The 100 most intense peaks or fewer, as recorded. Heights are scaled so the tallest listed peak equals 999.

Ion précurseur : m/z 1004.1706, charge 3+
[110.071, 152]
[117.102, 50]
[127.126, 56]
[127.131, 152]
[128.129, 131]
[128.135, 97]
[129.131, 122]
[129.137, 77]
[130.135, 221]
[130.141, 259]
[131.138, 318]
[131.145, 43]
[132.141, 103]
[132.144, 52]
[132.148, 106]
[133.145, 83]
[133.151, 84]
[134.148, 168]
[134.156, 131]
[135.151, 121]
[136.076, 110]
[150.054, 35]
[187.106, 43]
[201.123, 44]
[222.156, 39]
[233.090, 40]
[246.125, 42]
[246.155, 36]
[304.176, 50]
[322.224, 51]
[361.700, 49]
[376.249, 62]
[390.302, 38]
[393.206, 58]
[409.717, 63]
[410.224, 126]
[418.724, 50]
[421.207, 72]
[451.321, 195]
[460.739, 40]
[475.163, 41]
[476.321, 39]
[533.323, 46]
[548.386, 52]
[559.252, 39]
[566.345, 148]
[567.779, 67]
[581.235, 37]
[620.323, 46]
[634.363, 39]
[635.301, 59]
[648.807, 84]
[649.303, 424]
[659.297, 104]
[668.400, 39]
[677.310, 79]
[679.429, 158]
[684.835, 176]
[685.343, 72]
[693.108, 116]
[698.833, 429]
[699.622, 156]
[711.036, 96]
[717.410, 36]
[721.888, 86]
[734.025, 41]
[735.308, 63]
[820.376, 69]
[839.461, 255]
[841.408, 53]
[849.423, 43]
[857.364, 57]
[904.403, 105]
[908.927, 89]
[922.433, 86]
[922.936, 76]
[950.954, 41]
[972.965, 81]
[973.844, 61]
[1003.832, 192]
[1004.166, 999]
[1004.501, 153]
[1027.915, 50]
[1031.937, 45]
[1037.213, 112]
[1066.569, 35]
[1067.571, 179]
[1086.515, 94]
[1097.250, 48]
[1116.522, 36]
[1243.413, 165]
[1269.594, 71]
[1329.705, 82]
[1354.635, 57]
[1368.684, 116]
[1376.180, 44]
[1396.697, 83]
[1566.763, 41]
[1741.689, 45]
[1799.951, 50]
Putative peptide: (+304.21)-RNEDEEGYVPTSYVEVC(+57.02)LDK(+304.21) - firm
Chemical formula: C118[13C]14H206N28[15N]4O45S
Calculated monoisotopic mass: 3009.4887 Da
Precursor mass error: +0.4 ppm
Explained intensity: 58%
Bond coverage: 10 of 19
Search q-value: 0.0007
Source protein: Formin-binding protein 1 (FNBP1, Q96RU3)
Taxon: Homo sapiens
Precursor neutral mass: 3009.490 Da
Stretches of unproven order: R1-D4, E5-G7, P10-S12, Y13-V14, E15-V16
Peaks accounted for: 451.321: y1 +K(+304.21), 566.345: y2 +D, 679.429: y3 +L, 839.461: y4 +C(+57.02), 1067.571: y6 +EV, 1329.705: y8 +YV, 410.224: b4²⁺, 567.779: b7²⁺ +EEG, 649.303: b8²⁺ +Y, 698.833: b9²⁺ +V, 841.408: b12²⁺ +PTS, 1086.515: b16²⁺, 1116.522: b7-H2O, 559.252: b7-NH3²⁺, 1004.166: precursor³⁺, 677.310: PTSYVE internal, 136.076: Imm-Y, 127.126: reporter ion, 127.131: reporter ion, 128.129: reporter ion, 128.135: reporter ion, 129.131: reporter ion, 129.137: reporter ion, 130.135: reporter ion, 130.141: reporter ion, 131.138: reporter ion, 131.145: reporter ion, 132.141: reporter ion, 132.144: reporter ion, 132.148: reporter ion, 133.145: reporter ion, 133.151: reporter ion, 134.148: reporter ion, 134.156: reporter ion, 135.151: reporter ion, 1004.501: precursor³⁺ isotope

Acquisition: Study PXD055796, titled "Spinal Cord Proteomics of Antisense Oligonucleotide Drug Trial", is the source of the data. This one is from Homo sapiens. The sample: run type: fraction series; material: spinal cord tissue; extract: high-pH reversed-phase peptide fraction; fraction: 56. The digesting enzyme was trypsin. Acquired on Orbitrap Astral with HCD.